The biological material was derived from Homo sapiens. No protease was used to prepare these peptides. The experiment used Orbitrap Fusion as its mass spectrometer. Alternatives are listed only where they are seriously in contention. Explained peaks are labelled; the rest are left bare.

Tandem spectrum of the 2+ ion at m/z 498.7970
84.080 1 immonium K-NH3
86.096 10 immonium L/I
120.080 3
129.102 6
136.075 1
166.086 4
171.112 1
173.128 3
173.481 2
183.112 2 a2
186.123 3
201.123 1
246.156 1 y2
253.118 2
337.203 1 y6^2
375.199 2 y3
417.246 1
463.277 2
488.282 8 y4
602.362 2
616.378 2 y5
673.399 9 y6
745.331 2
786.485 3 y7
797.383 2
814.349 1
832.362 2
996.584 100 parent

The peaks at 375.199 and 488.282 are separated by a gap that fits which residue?
The gap comes to 113.083. The residue that fits is leucine or isoleucine (L/I), residue mass 113.084.

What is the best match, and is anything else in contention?
[-17.0265]-QVLGKIERA (very high, 99%)

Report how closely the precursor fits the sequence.
We calculate m/z 498.7955, so the error is +3.1 ppm.

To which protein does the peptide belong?
Endothelial differentiation-related factor 1 (EDF1, O60869), residues 119 to 127.

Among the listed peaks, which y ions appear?
y2, y3, y4, y5, y6 and y7.